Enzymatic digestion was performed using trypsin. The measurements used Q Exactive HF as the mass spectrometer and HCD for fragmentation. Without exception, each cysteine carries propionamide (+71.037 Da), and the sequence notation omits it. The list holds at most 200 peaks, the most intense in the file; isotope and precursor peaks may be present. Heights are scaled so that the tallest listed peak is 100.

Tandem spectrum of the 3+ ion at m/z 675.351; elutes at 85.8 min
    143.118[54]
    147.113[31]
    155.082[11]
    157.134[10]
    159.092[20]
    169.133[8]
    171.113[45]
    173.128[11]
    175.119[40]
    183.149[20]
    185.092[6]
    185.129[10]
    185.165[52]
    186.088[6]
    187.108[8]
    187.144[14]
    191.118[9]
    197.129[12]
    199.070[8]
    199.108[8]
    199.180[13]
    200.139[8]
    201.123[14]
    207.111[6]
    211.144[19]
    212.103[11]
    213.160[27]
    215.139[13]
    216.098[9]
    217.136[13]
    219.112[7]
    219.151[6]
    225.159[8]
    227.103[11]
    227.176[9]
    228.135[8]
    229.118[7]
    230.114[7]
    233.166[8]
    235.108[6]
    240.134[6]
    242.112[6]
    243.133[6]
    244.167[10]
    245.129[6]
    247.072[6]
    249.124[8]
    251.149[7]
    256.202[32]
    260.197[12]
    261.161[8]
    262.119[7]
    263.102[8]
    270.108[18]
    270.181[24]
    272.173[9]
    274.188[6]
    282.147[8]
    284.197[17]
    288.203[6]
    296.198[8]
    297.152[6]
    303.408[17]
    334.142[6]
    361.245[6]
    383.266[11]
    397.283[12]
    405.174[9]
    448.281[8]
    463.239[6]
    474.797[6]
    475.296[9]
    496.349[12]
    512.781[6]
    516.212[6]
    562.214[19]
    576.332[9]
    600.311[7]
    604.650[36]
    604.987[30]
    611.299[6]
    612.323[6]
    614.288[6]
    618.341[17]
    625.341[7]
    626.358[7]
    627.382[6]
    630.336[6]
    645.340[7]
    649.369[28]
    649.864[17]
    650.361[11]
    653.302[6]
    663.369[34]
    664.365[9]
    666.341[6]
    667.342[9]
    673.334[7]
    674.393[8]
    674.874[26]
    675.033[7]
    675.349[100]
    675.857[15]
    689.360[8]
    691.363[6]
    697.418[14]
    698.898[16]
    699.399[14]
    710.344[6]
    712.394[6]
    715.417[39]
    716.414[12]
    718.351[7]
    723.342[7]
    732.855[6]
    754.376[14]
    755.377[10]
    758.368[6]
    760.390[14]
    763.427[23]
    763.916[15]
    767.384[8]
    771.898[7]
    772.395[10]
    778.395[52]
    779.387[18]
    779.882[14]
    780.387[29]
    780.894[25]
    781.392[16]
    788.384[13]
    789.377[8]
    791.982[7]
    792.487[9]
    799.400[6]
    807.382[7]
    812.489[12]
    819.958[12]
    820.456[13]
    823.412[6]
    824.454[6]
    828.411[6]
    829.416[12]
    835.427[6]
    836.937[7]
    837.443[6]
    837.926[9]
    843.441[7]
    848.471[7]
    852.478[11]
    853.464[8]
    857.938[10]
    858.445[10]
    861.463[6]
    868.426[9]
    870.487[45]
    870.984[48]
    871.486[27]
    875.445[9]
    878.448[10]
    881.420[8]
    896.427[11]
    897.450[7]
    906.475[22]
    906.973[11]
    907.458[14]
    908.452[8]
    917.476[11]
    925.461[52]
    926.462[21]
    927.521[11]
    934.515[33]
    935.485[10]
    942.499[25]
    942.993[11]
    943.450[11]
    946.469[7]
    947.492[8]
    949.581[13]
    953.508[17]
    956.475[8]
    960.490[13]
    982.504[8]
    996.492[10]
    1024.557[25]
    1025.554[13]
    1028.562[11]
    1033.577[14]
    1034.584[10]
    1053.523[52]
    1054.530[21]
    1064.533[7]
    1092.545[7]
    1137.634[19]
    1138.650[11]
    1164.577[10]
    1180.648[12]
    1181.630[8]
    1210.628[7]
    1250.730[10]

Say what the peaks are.
a2 (143.118); y1 (147.113); b2 (171.113); y2 (260.197); b3 (270.181); int. AVL (284.197); int. AFD (334.142); y3 (361.245); b4 (383.266); int. AVLL (397.283); y4 (448.281); y8(2+) (463.239); b5 (496.349); y5 (576.332); y6 (663.369); precursor(3+) (675.349); y7-H2O (760.390); y7 (778.395); y8-H2O (907.458); y8 (925.461); y8 13C (926.462); b9-H2O (953.508); y9 (996.492); y10 (1053.523); y10 13C (1054.530)

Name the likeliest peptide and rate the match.
1. VAVLLMDTQGAFDSQSTIK [99%]

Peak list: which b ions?
b2, b3, b4 and b5.